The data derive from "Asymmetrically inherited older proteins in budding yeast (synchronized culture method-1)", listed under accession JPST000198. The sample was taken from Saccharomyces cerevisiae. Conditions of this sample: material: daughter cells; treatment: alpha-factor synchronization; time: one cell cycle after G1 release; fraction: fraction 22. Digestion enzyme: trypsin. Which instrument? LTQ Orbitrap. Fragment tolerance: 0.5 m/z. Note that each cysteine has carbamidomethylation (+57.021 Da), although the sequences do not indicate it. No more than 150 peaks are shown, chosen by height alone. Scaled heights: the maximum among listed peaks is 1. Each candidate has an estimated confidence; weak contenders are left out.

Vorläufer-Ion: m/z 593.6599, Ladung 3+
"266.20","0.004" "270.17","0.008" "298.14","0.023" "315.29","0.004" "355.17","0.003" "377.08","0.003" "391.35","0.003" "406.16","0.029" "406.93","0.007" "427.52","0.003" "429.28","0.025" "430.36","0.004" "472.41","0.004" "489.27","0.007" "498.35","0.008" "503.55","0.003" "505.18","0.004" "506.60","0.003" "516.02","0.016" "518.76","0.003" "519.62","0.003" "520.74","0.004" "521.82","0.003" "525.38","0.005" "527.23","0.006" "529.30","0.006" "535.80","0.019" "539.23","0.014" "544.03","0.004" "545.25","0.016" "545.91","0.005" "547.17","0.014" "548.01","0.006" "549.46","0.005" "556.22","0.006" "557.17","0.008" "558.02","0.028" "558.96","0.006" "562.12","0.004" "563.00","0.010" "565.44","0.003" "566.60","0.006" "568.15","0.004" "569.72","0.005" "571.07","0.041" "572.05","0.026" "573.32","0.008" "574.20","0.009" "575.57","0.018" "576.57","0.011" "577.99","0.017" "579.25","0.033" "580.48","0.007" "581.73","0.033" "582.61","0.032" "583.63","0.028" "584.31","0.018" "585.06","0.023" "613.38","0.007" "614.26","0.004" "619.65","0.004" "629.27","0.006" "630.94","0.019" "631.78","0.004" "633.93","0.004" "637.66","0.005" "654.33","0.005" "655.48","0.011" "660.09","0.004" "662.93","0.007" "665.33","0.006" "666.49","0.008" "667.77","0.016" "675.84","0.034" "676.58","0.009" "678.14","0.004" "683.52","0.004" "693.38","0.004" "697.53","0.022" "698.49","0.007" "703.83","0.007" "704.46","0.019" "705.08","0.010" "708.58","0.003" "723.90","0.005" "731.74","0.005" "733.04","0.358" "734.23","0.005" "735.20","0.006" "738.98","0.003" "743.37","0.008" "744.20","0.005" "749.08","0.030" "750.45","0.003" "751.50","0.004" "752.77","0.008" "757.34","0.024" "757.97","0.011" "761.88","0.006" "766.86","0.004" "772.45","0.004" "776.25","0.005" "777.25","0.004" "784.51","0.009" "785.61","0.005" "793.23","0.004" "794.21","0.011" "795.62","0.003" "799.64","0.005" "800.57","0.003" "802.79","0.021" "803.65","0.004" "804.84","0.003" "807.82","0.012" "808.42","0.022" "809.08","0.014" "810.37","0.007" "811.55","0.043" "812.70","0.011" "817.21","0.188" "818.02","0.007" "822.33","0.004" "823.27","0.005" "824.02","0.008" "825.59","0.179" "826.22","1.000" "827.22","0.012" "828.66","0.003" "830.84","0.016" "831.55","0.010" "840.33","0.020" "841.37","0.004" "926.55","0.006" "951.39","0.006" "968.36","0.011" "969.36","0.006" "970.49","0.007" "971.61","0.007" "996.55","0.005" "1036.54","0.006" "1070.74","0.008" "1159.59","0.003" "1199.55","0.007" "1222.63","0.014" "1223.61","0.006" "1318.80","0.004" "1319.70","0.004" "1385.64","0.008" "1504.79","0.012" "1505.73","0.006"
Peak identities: y3 +NR(+6.02)K(+6.02) at 429.28 | b12²⁺ at 675.84 | b13²⁺ +N at 733.04 | y2-NH3 at 298.14 | y3 iso1 at 430.36
Sequence: NCTISLFISLNSNR(+6.02)K(+6.02)
Probability: 35%
Observed mass: 1777.958 Da